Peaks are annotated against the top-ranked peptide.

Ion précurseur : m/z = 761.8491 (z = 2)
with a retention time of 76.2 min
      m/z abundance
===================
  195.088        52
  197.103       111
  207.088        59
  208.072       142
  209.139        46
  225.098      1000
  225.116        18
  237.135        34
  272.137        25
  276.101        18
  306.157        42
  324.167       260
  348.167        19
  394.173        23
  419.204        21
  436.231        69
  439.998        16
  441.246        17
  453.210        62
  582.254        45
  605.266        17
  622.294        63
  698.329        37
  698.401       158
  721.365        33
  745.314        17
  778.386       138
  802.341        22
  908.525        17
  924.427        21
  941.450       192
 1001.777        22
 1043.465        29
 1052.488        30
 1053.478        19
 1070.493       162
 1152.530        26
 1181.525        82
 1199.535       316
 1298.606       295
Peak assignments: 225.098 -> b2; 1199.535 -> y10; 1298.606 -> y11; 324.167 -> b3; 941.450 -> y8; 1070.493 -> y9; 778.386 -> y7; 197.103 -> a2; 1181.525 -> y10-H2O; 436.231 -> y3; 622.294 -> y5; 453.210 -> b4; 207.088 -> b2-H2O; 209.139 -> internal HV-CO; 582.254 -> b5; 306.157 -> b3-H2O; 237.135 -> internal HV; 721.365 -> y6; 1052.488 -> y9-H2O; 272.137 -> y2-NH3; 802.341 -> b7; 419.204 -> y3-NH3; 924.427 -> y8-NH3; 745.314 -> b6; 605.266 -> y5-NH3
Best hit: SHVEEYGVGEFNR (very strong)
PTMs: none | Molecular formula: C66H95N19O23 | Theoretical neutral mass: 1521.6848 Da | Explained intensity: 84% | Backbone bonds with an ion: 8 of 12 | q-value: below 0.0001 | Protein: Isoleucine--tRNA ligase (ileS, Q8KFL5) | Protein positions: 109-121 | Neutral mass: 1521.684 Da

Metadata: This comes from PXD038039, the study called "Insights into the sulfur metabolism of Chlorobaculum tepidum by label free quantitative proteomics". The biological source of the sample is Chlorobaculum tepidum TLS. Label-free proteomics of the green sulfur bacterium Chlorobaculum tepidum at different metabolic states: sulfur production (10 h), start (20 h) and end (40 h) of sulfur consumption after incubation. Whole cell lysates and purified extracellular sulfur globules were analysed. Sample details: material: whole cell lysate; time: 40 hours post incubation. The digestion used trypsin. The fragments were produced by HCD.